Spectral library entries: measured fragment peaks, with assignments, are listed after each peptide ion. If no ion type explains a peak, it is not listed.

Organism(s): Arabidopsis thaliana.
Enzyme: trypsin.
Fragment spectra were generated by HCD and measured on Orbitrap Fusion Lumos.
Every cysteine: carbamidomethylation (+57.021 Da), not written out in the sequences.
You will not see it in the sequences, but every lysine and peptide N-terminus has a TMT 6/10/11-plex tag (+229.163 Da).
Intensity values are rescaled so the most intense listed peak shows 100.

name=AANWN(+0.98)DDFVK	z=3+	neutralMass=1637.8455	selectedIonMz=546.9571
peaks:
peak 120.08 42 immonium F
peak 159.09 22 immonium W
peak 230.17 26 tag ion
peak 231.06 8 internal-N(+0.98)D
peak 273.21 4 a1
peak 301.21 7 b1
peak 346.09 10 internal-N(+0.98)DD
peak 372.24 16 b2
peak 376.28 100 y1
peak 458.29 6 a3
peak 475.34 72 y2
peak 486.29 52 b3
peak 622.41 19 y3
peak 644.37 12 a4
peak 672.37 18 b4
peak 737.44 15 y4
peak 787.39 6 b5
peak 852.47 6 y5
peak 902.42 9 b6
peak 967.50 4 y6
peak 999.44 6 b7-H2O
peak 1017.45 34 b7
peak 1164.52 5 b8
END
Certainty: almost certain, 99%

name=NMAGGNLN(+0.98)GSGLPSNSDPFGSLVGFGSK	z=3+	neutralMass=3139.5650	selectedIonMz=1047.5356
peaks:
peak 230.17 44 tag ion
peak 344.21 9 b1
peak 376.28 27 y1
peak 389.18 8 internal-PFGS
peak 463.31 12 y2
peak 475.25 15 b2
peak 501.20 31 internal-PSNSD
peak 520.33 38 y3
peak 546.29 28 b3
peak 603.31 13 b4
peak 667.40 26 y4
peak 724.42 100 y5
peak 774.38 36 b6
peak 823.49 45 y6
peak 887.47 13 b7
peak 936.57 15 y7
peak 1002.49 44 b8
peak 1023.60 10 y8
peak 1080.63 22 y9
peak 1146.54 14 b10
peak 1185.55 14 b11-H2O
peak 1203.56 49 b11
peak 1288.65 18 a12
peak 1289.66 20 a12 M+1
peak 1306.74 9 y11-H2O
peak 1316.65 49 b12
peak 1324.75 35 y11
END
Certainty: almost certain, 99%

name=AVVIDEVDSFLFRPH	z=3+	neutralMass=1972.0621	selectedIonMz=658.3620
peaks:
peak 110.07 10 immonium H
peak 120.08 30 immonium F
peak 156.08 8 y1
peak 201.12 10 internal-ID-CO
peak 203.07 6 internal-DS
peak 217.08 6 internal-DE-CO
peak 229.12 17 internal-ID
peak 230.17 19 tag ion
peak 235.12 8 y2-H2O
peak 245.08 25 internal-DE
peak 253.13 18 y2
peak 301.21 9 b1
peak 344.15 6 internal-DEV
peak 400.28 32 b2
peak 409.23 13 y3
peak 417.26 8 internal-LFR
peak 499.35 81 b3
peak 556.30 45 y4
peak 612.43 51 b4
peak 669.38 49 y5
peak 727.46 95 b5
peak 816.45 29 y6
peak 828.50 13 a6
peak 856.50 100 b6
peak 903.49 33 y7
peak 955.57 9 b7
peak 1018.51 63 y8
peak 1070.59 10 b8
peak 1117.58 8 y9
peak 1139.61 10 b9-H2O
peak 1157.62 8 b9
END
Certainty: almost certain, 99%